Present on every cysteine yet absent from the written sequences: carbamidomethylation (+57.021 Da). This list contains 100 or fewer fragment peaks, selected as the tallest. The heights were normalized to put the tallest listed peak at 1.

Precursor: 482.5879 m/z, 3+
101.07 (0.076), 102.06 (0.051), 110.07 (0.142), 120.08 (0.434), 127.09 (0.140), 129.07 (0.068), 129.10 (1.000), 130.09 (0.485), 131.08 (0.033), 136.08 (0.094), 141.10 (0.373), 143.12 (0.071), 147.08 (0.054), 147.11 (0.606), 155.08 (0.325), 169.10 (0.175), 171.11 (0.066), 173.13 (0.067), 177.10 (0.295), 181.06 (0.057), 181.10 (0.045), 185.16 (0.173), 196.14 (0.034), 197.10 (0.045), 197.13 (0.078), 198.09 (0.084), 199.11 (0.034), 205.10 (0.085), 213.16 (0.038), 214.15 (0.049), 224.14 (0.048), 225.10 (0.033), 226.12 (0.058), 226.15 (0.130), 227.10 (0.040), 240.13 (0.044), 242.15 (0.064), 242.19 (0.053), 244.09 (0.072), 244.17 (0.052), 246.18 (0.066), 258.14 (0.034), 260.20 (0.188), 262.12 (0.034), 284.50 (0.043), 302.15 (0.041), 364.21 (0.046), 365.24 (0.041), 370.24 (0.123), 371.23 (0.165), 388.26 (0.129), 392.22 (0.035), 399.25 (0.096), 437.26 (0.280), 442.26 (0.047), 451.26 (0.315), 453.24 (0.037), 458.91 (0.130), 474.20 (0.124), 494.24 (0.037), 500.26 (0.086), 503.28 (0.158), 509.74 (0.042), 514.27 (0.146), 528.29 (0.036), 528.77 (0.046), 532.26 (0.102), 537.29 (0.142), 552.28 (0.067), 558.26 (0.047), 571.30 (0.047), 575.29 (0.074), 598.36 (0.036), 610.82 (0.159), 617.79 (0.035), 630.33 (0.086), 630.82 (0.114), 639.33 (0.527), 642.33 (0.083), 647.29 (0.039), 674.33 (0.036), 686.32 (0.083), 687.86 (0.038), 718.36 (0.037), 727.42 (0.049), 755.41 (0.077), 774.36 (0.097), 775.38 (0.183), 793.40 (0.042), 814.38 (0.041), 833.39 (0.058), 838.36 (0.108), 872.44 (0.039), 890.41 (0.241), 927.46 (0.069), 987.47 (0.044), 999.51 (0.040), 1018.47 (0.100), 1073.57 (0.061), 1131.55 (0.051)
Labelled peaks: 147.11 y1, 260.20 y2, 388.26 y3, 503.28 y4, 451.26 y7(2+), 1073.57 y9, 537.29 y9(2+), 610.82 y10(2+), 639.33 y11(2+), 687.86 y12(2+), 458.91 y12(3+), 169.10 b2, 226.12 b3, 129.10 y1-H2O, 130.09 y1-NH3, 242.19 y2-H2O, 370.24 y3-H2O, 371.23 y3-NH3, 999.51 y8-NH3, 500.26 y8-NH3(2+), 528.29 y9-H2O(2+), 528.77 y9-NH3(2+), 630.33 y11-H2O(2+), 630.82 y11-NH3(2+), 141.10 a2, 262.12 int GFG, 302.15 int PGF, 399.25 int NRK, 474.20 int PGFGD, 514.27 int DNRK, 101.07 Q immonium, 120.08 F immonium
Top candidate: APGFGDNRKN[Deamidated]QLK
How sure: confident, 98%
Molecular formula: C62H100N20O20; Error: -0.3 ppm; Bonds covered: 9 of 12; Protein match: 60 kDa heat shock protein, mitochondrial (Hspd1, P63038)

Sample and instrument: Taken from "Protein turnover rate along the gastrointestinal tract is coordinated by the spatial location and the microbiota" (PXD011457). The sample was obtained from Mus musculus. The sample: fraction: SAX fraction pH 11. The protease here was trypsin. Note that fragmentation was by HCD.